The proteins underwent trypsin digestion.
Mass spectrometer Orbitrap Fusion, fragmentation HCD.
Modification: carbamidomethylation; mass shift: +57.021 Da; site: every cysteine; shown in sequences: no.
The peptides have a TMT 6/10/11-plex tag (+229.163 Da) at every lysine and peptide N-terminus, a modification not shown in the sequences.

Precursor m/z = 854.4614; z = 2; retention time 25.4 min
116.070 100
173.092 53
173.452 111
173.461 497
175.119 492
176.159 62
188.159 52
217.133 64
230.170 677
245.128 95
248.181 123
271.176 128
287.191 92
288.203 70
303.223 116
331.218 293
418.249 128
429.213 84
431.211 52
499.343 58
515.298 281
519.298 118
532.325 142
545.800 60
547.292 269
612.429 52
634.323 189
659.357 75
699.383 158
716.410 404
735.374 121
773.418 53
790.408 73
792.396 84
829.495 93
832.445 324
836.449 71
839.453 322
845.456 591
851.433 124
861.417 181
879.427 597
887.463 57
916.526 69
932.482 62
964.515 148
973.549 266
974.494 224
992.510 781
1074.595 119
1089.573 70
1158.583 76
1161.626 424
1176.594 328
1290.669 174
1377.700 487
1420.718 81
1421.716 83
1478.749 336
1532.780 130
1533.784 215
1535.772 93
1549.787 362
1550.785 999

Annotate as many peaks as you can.
b8	992.510
whole tag	230.170
b7	879.427
precursor-H2O++	845.456
y1	175.119
y13	1377.700
y11	1161.626
y6	716.410
b10	1176.594
b1	331.218
y4-NH3	515.298
b3	547.292
y9	973.549
b8-H2O	974.494
b4	634.323
b7-H2O	861.417
y12	1290.669
y6-NH3	699.383
a8	964.515
y4	532.325
b2	418.249
y2-NH3	271.176
a7	851.433
b5	735.374
y10	1074.595
a3	519.298
a1	303.223
internal-PF	245.128
y7	829.495
b6	792.396
internal-PSPF	429.213
b12 iso1	1421.716
b12	1420.718
b10-H2O	1158.583
b9	1089.573
y2	288.203
y8	916.526
internal-PF-CO	217.133

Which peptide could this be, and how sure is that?
1) TSESTGSLPSPFLR (near certain)